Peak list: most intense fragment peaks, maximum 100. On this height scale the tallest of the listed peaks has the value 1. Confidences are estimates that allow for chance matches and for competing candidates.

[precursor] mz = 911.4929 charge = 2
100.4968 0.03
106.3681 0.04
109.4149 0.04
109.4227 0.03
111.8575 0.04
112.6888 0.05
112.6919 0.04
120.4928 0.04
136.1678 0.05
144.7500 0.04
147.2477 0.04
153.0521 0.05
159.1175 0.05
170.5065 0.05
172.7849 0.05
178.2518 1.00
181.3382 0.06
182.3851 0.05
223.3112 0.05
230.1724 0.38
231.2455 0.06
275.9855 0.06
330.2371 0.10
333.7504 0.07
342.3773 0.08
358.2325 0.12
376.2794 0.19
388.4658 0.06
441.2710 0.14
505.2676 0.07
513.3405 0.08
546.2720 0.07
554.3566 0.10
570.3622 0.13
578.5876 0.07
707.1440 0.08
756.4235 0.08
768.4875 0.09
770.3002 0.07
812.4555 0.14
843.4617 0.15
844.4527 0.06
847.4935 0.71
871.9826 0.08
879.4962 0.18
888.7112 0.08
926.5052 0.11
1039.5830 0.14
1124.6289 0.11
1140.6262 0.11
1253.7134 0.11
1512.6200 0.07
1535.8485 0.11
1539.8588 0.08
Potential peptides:
1) (tmt)-QM(ox)LTLM(ox)SGEGHK(tmt): 0.90
Modified residues: a TMT 6/10/11-plex tag on the N-terminus, oxidation on M2, oxidation on M6 and a TMT 6/10/11-plex tag on K12
Formula: C71[13C]8H134N18[15N]2O24S2
Share of listed intensity explained: 37%
Bond coverage: 7 of 11
Protein: DNA-directed RNA polymerase subunit beta (rpoB, B8G1V8)
Location: 299-310
Species: Desulfitobacterium hafniense
Order taken from the database: L3-M6, G8-E9
Assigned peaks:
- 376.28: y(1)
- 513.34: y(2)
- 570.36: y(3)
- 756.42: y(5)
- 843.46: y(6)
- 358.23: b(1)
- 505.27: b(2)
- 926.51: y(7)-CH4SO
- 1039.58: y(8)-CH4SO
- 1140.63: y(9)-CH4SO
- 1253.71: y(10)-CH4SO
- 441.27: b(2)-CH4SO
- 554.36: b(3)-CH4SO
- 768.49: b(5)-CH4SO
- 330.24: a(1)
- 879.50: precursor-CH4SO^2
- 230.17: whole tag

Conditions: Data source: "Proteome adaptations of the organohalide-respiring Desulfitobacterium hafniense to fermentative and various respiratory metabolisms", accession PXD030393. Sample origin: Desulfitobacterium hafniense DCB-2. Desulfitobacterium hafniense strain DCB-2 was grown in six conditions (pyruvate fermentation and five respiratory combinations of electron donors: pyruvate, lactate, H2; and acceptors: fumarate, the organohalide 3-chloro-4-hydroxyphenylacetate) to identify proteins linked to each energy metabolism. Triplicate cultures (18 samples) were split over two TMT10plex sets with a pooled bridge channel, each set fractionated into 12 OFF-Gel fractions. Sample details: strain: DCB-2; material: cells; extract: OFF-Gel peptide fraction; fraction: 10. Digest: trypsin. How were the spectra acquired? On Orbitrap Fusion Lumos, using HCD.